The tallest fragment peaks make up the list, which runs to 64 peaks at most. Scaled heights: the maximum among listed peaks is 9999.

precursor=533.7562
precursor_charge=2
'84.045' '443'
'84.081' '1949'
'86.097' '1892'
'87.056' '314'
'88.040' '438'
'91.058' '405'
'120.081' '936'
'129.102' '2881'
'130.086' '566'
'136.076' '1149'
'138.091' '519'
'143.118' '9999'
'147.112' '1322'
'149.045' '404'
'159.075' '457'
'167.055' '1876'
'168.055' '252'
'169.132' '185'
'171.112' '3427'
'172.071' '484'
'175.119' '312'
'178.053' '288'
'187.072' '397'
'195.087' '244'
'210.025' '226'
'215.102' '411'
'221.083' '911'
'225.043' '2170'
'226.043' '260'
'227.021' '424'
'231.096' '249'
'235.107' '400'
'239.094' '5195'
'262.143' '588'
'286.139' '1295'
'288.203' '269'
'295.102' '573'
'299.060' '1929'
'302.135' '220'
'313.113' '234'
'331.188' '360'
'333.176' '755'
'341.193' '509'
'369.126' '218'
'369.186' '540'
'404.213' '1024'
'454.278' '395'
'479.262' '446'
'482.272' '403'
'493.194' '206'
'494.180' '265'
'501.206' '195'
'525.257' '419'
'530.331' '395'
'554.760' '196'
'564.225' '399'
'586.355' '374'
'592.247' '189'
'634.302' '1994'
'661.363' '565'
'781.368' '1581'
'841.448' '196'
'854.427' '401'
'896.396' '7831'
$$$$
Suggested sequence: AVDFTEAADK
Posterior probability: 0.99
Precursor error: -0.0 ppm | Intensity explained: 58% | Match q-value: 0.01 | Precursor neutral mass: 1065.498 Da | Specificity: one end was not made by the enzyme
Marked peaks: {"147.112": "y1 +K", "333.176": "y3 +AD", "404.213": "y4 +A", "634.302": "y6 +TE", "781.368": "y7 +F", "896.396": "y8 +D", "171.112": "b2 +AV", "286.139": "b3 +D", "129.102": "y1-H2O", "130.086": "y1-NH3", "143.118": "a2", "159.075": "int(AD-CO)", "187.072": "int(AD)", "215.102": "int(VD)", "231.096": "int(TE)", "302.135": "int(TEA)", "493.194": "int(DFTE)", "84.045": "imm E-H2O", "84.081": "imm K-NH3", "88.040": "imm D", "120.081": "imm F"}

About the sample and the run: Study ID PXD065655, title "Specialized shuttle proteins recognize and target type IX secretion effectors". Sample source (organism): Flavobacterium johnsoniae. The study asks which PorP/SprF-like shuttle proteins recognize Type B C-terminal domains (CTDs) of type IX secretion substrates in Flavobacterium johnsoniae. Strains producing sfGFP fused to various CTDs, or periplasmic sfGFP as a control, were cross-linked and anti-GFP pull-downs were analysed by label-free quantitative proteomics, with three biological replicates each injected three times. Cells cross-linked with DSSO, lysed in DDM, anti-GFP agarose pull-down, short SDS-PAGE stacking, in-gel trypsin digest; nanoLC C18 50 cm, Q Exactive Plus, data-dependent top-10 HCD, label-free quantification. Recorded for this sample: strain: CJ1827 (streptomycin-resistant derivative of ATCC 17061); material: cell lysate; medium: Casitone Yeast Extract (CYE); extract: anti-GFP co-immunoprecipitation after DSSO cross-linking. Peptides were produced with trypsin as the protease. The data come from Q Exactive Plus. Fragment peaks have been charge-reduced to 1+ wherever their charge could be determined.